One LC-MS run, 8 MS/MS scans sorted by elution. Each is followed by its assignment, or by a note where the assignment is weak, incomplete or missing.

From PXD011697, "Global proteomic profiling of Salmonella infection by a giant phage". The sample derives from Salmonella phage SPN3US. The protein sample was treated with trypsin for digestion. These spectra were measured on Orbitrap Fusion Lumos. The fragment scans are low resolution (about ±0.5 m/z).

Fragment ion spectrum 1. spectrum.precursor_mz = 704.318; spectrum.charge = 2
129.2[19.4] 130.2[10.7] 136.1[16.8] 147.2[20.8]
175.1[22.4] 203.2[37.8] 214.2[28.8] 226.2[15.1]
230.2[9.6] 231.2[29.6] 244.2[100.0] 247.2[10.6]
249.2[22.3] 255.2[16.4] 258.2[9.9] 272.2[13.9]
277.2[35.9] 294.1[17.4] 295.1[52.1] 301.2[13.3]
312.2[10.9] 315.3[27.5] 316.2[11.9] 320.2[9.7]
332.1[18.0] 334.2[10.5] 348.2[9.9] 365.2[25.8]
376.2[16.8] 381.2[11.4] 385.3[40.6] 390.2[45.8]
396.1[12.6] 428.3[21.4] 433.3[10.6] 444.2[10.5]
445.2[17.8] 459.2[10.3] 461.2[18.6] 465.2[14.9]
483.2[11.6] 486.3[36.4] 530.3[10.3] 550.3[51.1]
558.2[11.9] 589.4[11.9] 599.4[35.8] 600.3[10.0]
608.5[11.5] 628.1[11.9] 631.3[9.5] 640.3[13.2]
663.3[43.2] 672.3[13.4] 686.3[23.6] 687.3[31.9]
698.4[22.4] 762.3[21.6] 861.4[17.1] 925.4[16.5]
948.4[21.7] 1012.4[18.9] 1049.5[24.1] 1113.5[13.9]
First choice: M[Dioxidation]MTSYVIGQAM[Oxidation]K
Confidence: toss-up, 45%
Other possibilities: MM[Dioxidation]TSYVIGQAM[Oxidation]K (toss-up, 45%)
Same sequence; the site is what is uncertain.
Ions assigned, assuming the first: 129.2: y1-H2O | 136.1: imm Y | 147.2: y1 | 277.2: b2-H2O or y2-NH3 | 294.1: y2 | 295.1: b2 | 332.1: y6(2+) | 348.2: y3-NH3 | 365.2: y3 | 396.1: b3 | 465.2: b4-H2O | 483.2: b4 | 550.3: y5 | 628.1: b5-H2O | 663.3: y6 | 762.3: y7 | 925.4: y8 | 1012.4: y9 | 1113.5: y10

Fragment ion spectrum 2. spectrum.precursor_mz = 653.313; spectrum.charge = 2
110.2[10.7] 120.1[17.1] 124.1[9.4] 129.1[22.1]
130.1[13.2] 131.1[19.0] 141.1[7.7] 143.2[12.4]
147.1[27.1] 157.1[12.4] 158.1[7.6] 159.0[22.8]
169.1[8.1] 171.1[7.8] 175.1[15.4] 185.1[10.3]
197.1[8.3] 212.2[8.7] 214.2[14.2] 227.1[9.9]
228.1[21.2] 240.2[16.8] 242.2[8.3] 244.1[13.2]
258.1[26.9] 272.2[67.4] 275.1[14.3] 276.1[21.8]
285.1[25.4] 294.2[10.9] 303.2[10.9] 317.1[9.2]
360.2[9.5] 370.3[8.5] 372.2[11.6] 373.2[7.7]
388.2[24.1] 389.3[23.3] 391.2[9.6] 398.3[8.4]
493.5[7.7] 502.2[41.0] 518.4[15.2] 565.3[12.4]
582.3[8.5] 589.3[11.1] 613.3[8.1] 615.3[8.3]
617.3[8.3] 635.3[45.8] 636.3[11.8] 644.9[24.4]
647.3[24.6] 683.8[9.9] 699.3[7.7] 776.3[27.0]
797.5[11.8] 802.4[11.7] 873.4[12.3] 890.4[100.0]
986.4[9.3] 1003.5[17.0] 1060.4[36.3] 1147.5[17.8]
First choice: ASSGLNEEEIQ[Deamidated]K
Confidence: very likely, 95%
Ions assigned: 129.1: y1-H2O | 131.1: a2 | 141.1: b2-H2O | 147.1: y1 | 159.0: b2 | 228.1: b3-H2O | 258.1: y2-H2O | 275.1: a4 | 276.1: y2 | 285.1: b4-H2O | 303.2: b4 | 372.2: y3-NH3 | 388.2: a5 | 389.3: y3 | 398.3: b5-H2O | 493.5: y8-H2O(2+) | 502.2: y8(2+) | 518.4: y4 | 647.3: y5 | 776.3: y6 | 890.4: y7 | 1003.5: y8 | 1060.4: y9 | 1147.5: y10

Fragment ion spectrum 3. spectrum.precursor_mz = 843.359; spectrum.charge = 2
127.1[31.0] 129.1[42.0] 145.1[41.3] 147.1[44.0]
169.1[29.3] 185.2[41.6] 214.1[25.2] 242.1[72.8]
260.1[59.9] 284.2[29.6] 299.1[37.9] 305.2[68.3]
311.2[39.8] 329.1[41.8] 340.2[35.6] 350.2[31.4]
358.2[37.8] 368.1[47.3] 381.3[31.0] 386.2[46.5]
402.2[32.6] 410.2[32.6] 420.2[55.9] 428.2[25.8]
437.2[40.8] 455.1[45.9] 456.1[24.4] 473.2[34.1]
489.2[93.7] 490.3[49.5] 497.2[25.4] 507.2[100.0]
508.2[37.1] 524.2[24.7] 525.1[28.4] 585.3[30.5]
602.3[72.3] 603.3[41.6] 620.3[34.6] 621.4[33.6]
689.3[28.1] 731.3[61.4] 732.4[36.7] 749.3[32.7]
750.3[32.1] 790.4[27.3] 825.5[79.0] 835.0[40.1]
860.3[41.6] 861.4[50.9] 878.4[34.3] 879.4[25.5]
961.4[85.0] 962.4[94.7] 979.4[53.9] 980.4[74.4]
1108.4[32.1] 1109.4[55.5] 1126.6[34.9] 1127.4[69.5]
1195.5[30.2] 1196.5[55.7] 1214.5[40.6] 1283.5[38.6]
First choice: GSD[Dehydrated]GSSSFTEELSDGTK
Confidence: long shot, 35%
Other possibilities: GSDGS[Dehydrated]SSFTEELSDGTK (long shot, 20%); GS[Dehydrated]DGSSSFTEELSDGTK (long shot, 15%); GSDGSSS[Dehydrated]FTEELSDGTK (long shot, 5%); something unlisted (long shot, 25%)
Same sequence; the site is what is uncertain.
Ions assigned, assuming the first: 127.1: b2-H2O | 129.1: y1-H2O | 145.1: b2 | 147.1: y1 | 214.1: a3 | 242.1: b3 | 299.1: b4 | 305.2: y3 | 368.1: b5-H2O | 386.2: b5 | 420.2: y4 | 455.1: b6-H2O | 473.2: b6 | 507.2: y5 | 508.2: y5 13C | 620.3: y6 | 689.3: b8-H2O | 749.3: y7 | 790.4: b9-H2O | 878.4: y8 | 979.4: y9 | 1126.6: y10

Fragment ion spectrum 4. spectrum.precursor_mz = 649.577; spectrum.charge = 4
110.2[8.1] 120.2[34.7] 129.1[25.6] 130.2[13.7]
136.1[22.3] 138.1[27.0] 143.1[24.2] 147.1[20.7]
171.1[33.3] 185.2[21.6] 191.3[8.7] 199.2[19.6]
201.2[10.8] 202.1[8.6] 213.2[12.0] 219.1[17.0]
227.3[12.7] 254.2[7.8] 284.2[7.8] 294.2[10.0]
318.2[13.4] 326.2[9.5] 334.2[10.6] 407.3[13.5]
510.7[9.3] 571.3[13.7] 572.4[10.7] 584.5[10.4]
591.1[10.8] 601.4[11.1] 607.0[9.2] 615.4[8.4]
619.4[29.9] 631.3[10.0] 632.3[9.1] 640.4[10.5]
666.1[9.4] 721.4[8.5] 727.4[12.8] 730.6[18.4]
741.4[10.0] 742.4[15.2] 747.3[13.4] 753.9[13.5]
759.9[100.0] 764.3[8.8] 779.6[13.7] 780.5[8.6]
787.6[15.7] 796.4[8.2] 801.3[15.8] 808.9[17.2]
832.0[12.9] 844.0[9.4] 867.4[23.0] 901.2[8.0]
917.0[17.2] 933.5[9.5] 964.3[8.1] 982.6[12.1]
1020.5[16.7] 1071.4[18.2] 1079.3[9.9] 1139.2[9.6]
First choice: VAM[Oxidation]PSEYNKVEYFSSVKPDLFK at M+1
Confidence: near certain, 99%
Ions assigned: 120.2: imm F | 129.1: y1-H2O | 136.1: imm Y | 143.1: a2 | 147.1: y1 | 171.1: b2 | 294.2: y2 | 318.2: b3 | 407.3: y3 | 584.5: y10(2+) | 619.4: y5 | 631.3: b6 | 666.1: y11(2+) | 730.6: y12(2+) | 747.3: y6 | 759.9: y19(3+) | 844.0: y14(2+) | 901.2: y15(2+) | 933.5: y8 | 982.6: y16(2+) | 1020.5: y9 | 1139.2: y19(2+)

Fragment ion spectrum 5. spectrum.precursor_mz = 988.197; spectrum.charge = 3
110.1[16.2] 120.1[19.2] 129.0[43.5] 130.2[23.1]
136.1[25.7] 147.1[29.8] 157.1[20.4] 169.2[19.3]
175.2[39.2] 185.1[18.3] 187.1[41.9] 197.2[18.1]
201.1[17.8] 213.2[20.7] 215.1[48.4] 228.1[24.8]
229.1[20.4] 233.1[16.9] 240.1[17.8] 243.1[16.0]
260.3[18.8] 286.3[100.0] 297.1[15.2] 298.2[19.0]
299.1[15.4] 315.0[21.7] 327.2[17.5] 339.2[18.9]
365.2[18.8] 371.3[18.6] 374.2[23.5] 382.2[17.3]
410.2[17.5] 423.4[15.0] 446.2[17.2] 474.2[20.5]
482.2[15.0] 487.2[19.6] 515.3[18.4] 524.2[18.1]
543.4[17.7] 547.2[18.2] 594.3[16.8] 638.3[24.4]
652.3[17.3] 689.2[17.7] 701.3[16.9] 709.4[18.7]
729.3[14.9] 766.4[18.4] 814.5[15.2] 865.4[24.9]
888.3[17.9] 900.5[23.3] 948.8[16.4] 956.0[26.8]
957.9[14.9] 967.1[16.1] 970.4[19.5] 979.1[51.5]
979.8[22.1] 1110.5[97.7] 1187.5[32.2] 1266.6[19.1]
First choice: TLAIPEHERVDITNGQPVNVQYLNIK at M+1
Confidence: likely, 65%
Other possibilities: TLAIPEHERVDITN[Deamidated]GQPVNVQYLNIK (long shot, 20%); something unlisted (long shot, 15%)
Deamidation and a 13C precursor both add about 1 Da.
Ions assigned, assuming the first: 110.1: imm H | 129.0: y1-H2O | 136.1: imm Y | 147.1: y1 | 187.1: a2 | 197.2: b2-H2O | 215.1: b2 | 260.3: y2 | 286.3: b3 | 371.3: a4 | 374.2: y3 | 446.2: b8(2+) | 487.2: y4 | 524.2: b9(2+) | 594.3: y10(2+) | 888.3: b16(2+) | 957.9: y17(2+) | 1187.5: y10

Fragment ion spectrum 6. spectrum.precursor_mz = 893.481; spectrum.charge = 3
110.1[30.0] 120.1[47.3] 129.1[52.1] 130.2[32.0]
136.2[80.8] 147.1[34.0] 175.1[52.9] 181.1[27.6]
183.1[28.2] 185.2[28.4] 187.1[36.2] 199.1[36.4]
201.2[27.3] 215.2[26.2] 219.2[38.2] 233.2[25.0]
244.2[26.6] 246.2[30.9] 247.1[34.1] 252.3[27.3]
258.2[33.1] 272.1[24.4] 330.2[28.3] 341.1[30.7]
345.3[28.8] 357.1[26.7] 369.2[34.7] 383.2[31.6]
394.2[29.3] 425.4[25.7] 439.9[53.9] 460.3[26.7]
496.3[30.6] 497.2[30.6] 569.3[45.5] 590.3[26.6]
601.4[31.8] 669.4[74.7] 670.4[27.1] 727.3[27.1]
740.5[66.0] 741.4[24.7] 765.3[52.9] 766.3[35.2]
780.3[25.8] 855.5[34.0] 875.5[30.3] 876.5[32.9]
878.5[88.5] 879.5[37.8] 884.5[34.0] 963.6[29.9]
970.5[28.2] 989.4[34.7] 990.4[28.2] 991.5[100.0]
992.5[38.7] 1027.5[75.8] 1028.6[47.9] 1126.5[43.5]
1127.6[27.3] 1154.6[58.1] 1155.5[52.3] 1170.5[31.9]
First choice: RDPSLPVIIYPTAVQGDDAPGQIVR at M+1
Confidence: near certain, 99%
Ions assigned: 129.1: a1 | 136.2: imm Y | 175.1: y1 | 185.2: b3(2+) | 244.2: a2 | 272.1: b2 | 341.1: a3 | 369.2: b3 or y3-H2O | 383.2: b7(2+) | 439.9: b8(2+) | 496.3: b9(2+) | 569.3: b5 | 669.4: y6 | 670.4: y6 13C | 740.5: y7 | 741.4: y7 13C | 765.3: b7 | 855.5: y8 | 878.5: b8 | 879.5: b8 13C | 963.6: a9 | 970.5: y9 | 991.5: b9 | 992.5: b9 13C | 1027.5: y10 | 1028.6: y10 13C | 1154.6: b10

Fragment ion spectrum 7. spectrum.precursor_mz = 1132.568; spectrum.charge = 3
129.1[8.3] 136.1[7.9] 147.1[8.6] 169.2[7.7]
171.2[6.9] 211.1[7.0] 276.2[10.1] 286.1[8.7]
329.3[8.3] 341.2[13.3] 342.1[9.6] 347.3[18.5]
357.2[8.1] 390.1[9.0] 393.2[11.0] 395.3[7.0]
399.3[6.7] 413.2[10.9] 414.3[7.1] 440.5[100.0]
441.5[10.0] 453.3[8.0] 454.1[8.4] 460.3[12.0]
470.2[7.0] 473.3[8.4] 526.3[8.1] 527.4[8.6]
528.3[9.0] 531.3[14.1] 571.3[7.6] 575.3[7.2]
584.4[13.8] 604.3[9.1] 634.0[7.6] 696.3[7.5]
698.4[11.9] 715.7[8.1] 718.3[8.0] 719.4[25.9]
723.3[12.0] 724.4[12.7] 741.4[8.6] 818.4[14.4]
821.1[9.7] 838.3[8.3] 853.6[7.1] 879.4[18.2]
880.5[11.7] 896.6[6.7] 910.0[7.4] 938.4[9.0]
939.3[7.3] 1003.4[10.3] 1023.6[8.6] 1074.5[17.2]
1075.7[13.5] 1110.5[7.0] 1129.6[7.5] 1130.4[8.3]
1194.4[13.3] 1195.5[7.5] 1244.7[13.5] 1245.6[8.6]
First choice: TPGHPEVGYTAGVETTTGPLGQGIANAVGMAIAEK at M+1
Confidence: likely, 80%
Other possibilities: TPGHPEVGYTAGVETTTGPLGQ[Deamidated]GIANAVGMAIAEK (long shot, 10%); something unlisted (long shot, 10%)
Deamidation and a 13C precursor both add about 1 Da.
Ions assigned, assuming the first: 129.1: y1-H2O | 136.1: imm Y | 147.1: y1 | 171.2: a2 | 276.2: y2 | 347.3: y3 | 393.2: b4 | 460.3: y4 | 531.3: y5 | 584.4: b12(2+) | 634.0: b13(2+) | 698.4: b14(2+) | 715.7: y15(2+) | 718.3: b7 | 719.4: y7 | 818.4: y8 | 938.4: b9 | 1074.5: y11 | 1110.5: b11 | 1244.7: y13 | 1245.6: y13 13C

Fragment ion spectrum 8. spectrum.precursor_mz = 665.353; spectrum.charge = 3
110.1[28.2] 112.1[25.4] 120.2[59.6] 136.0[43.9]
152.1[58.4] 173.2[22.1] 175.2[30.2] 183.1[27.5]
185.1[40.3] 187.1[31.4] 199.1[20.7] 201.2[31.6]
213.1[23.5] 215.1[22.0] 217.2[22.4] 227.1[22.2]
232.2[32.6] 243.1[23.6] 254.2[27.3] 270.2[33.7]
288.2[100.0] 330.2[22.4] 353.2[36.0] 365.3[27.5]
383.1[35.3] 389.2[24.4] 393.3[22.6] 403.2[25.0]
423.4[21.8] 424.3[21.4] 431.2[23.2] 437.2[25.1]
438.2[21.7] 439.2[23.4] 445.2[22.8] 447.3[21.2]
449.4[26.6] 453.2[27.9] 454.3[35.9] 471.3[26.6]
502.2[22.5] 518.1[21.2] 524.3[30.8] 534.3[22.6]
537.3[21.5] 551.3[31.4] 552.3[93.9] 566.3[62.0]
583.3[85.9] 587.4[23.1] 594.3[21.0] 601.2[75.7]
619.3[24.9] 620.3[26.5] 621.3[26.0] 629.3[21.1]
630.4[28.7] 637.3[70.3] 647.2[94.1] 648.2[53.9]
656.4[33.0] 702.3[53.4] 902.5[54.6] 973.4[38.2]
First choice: [Delta:H(2)C(2)]-ENIAEPDILASLDELIGR
Confidence: very likely, 90%
Ions assigned: 173.2: y3(2+) | 175.2: y1 | 215.1: y2-NH3 | 232.2: y2 | 270.2: b2 | 383.1: b3 | 437.2: b4-NH3 | 454.3: b4 | 583.3: b5 | 587.4: y5 | 647.2: b12(2+) | 702.3: y6 | 902.5: y8 | 973.4: y9